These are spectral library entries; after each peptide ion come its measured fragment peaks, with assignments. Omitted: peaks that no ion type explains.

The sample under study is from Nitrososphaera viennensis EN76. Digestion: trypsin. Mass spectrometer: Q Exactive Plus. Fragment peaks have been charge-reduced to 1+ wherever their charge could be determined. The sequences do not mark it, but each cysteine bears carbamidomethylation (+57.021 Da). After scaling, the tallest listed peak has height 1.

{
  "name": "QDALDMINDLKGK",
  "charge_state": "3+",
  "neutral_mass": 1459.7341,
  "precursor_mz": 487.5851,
  "data": [
  {"mz": 674.384, "intensity": 1.00, "label": "y6"},
  {"mz": 129.102, "intensity": 0.73, "label": "y1-18"},
  {"mz": 104.053, "intensity": 0.68, "label": "imm. M"},
  {"mz": 525.233, "intensity": 0.57, "label": "b5-18"},
  {"mz": 204.135, "intensity": 0.41, "label": "y2"},
  {"mz": 219.080, "intensity": 0.35, "label": "int. DM-28"},
  {"mz": 656.267, "intensity": 0.29, "label": "b6-18"},
  {"mz": 445.314, "intensity": 0.26, "label": "y4"},
  {"mz": 787.463, "intensity": 0.25, "label": "y7"},
  {"mz": 332.230, "intensity": 0.24, "label": "y3"},
  {"mz": 343.162, "intensity": 0.24, "label": "int. IND"},
  {"mz": 157.133, "intensity": 0.20, "label": "int. AL-28"},
  {"mz": 101.071, "intensity": 0.19, "label": "a1"},
  {"mz": 560.340, "intensity": 0.16, "label": "y5"},
  {"mz": 247.076, "intensity": 0.13, "label": "int. DM"},
  {"mz": 543.243, "intensity": 0.13, "label": "b5"},
  {"mz": 217.136, "intensity": 0.13, "label": "int. MI-28"},
  {"mz": 300.155, "intensity": 0.13, "label": "int. DAL"},
  {"mz": 517.272, "intensity": 0.11, "label": "y9^2"},
  {"mz": 315.129, "intensity": 0.11, "label": "b3"},
  {"mz": 657.357, "intensity": 0.10, "label": "y6-17"},
  {"mz": 242.186, "intensity": 0.09, "label": "int. LK"},
  {"mz": 185.129, "intensity": 0.08, "label": "int. AL"},
  {"mz": 227.066, "intensity": 0.08, "label": "b2-17"},
  {"mz": 229.119, "intensity": 0.07, "label": "int. LD"},
  {"mz": 187.072, "intensity": 0.07, "label": "int. DA"},
  {"mz": 1033.534, "intensity": 0.07, "label": "y9"},
  {"mz": 230.077, "intensity": 0.06, "label": "int. ND"},
  {"mz": 918.506, "intensity": 0.05, "label": "y8"},
  {"mz": 411.188, "intensity": 0.05, "label": "b4-17"},
  {"mz": 130.086, "intensity": 0.04, "label": "y1-17"},
  {"mz": 245.132, "intensity": 0.04, "label": "int. MI"}
]
}
Estimated confidence: confident, 99%

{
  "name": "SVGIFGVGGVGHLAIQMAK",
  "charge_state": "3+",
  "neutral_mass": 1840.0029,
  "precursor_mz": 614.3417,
  "data": [
  {"mz": 159.113, "intensity": 1.00, "label": "a2"},
  {"mz": 244.129, "intensity": 0.39, "label": "b3"},
  {"mz": 187.108, "intensity": 0.27, "label": "b2"},
  {"mz": 1484.800, "intensity": 0.27, "label": "y15"},
  {"mz": 143.118, "intensity": 0.27, "label": "int. GI-28"},
  {"mz": 129.102, "intensity": 0.26, "label": "y1-18"},
  {"mz": 1181.655, "intensity": 0.15, "label": "y12"},
  {"mz": 147.113, "intensity": 0.15, "label": "y1"},
  {"mz": 968.537, "intensity": 0.13, "label": "y9"},
  {"mz": 591.328, "intensity": 0.11, "label": "y12^2"},
  {"mz": 130.086, "intensity": 0.11, "label": "y1-17"},
  {"mz": 218.150, "intensity": 0.11, "label": "y2"},
  {"mz": 774.451, "intensity": 0.08, "label": "y7"},
  {"mz": 349.190, "intensity": 0.05, "label": "y3"},
  {"mz": 171.112, "intensity": 0.05, "label": "int. GI"},
  {"mz": 669.377, "intensity": 0.05, "label": "y14^2"},
  {"mz": 661.371, "intensity": 0.04, "label": "y6"},
  {"mz": 375.205, "intensity": 0.04, "label": "int. GIFG"},
  {"mz": 205.096, "intensity": 0.03, "label": "int. FG"},
  {"mz": 271.139, "intensity": 0.03, "label": "int. GVGG"},
  {"mz": 318.180, "intensity": 0.03, "label": "int. GIF"},
  {"mz": 640.852, "intensity": 0.03, "label": "y13^2"},
  {"mz": 477.246, "intensity": 0.02, "label": "y4"},
  {"mz": 1124.629, "intensity": 0.02, "label": "y11"},
  {"mz": 1337.744, "intensity": 0.02, "label": "y14"}
]
}
Estimated confidence: confident, 99%